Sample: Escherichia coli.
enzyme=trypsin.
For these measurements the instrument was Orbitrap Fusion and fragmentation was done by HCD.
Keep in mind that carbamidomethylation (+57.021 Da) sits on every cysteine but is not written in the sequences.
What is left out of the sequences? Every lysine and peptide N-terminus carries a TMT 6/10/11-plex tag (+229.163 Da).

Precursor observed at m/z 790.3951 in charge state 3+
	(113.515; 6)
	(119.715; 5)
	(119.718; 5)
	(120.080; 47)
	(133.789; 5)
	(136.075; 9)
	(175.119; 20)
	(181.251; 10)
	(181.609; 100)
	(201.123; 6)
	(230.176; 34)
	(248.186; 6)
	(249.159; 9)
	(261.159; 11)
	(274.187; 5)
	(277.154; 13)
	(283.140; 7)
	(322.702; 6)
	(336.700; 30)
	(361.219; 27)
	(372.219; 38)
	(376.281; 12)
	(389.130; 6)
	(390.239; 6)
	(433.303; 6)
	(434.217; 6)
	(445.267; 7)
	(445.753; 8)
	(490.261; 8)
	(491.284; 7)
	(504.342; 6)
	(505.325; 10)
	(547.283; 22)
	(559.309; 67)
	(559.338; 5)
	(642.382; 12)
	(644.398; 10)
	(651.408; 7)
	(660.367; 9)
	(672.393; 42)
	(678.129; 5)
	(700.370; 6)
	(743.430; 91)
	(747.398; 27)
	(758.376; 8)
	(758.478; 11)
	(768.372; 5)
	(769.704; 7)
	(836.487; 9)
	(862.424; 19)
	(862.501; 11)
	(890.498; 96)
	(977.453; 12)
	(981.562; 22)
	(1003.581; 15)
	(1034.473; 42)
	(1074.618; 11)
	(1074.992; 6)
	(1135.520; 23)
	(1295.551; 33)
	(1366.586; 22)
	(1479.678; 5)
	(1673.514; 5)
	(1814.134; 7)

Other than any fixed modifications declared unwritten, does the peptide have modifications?
No, nothing to report.

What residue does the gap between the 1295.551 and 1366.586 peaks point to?
The distance between the peaks is 71.035, which fits the residue mass of alanine (A), 71.037.

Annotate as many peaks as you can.
175.119 y1+ +R, 274.187 y2+ +V, 361.219 y3+ +S, 490.261 y4+ +E, 547.283 y5+ +G, 660.367 y6+ +I, 747.398 y7+ +S, 862.424 y8+ +D, 977.453 y9+ +D, 1034.473 y10+ +G, 1135.520 y11+ +T, 1295.551 y12+ +C, 1366.586 y13+ +A, 1479.678 y14+ +I, 672.393 b5+, 743.430 b6+ +A, 890.498 b7+ +F, 1003.581 b8+ +I, 1074.618 b9+ +A, 862.501 a7+, 201.123 int SI, 261.159 int FI, 389.130 int TGDD, 120.080 imm(F)

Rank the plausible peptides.
1. SGANIAFIACTGDDSIGESVR, 99%

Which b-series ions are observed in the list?
b5, b6, b7, b8 and b9.

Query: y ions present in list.
y1, y2, y3, y4, y5, y6, y7, y8, y9, y10, y11, y12, y13 and y14.